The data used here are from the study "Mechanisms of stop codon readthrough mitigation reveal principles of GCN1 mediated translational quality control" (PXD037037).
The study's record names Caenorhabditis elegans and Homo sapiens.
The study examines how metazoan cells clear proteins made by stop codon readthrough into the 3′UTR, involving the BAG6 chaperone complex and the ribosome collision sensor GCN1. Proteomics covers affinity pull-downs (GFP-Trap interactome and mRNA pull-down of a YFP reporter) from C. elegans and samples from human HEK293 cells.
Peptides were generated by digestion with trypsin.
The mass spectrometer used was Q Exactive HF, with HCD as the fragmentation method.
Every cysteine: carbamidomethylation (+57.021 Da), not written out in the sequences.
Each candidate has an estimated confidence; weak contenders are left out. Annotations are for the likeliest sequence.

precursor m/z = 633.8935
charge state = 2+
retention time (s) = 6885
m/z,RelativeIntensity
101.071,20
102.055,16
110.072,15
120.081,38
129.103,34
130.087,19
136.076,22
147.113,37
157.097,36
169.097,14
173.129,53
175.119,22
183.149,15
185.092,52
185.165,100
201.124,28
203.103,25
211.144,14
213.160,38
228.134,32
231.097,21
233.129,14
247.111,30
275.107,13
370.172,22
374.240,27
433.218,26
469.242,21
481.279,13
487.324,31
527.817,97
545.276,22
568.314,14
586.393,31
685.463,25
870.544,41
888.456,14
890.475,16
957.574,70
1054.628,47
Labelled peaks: 147.113 [y1+], 374.240 [y4+], 487.324 [y5+], 586.393 [y6+], 685.463 [y7+], 870.544 [y9+], 957.574 [y10+], 1054.628 [y11+], 527.817 [y11++], 213.160 [b2+], 129.103 [y1-H2O+], 130.087 [y1-NH3+], 185.165 [a2+], 157.097 [internal PS-CO], 183.149 [internal LP-CO], 185.092 [internal PS], 211.144 [internal LP], 228.134 [internal QV], 370.172 [internal PSGQ], 469.242 [internal PSGQV], 568.314 [internal PSGQVV], 101.071 [Q immonium]
Putative peptide: VLPSGQVVLGGIK
Reliability: 0.65
Also possible: VLPSGQVVLGGLK - 0.35
Precursor neutral mass: 1265.772 Da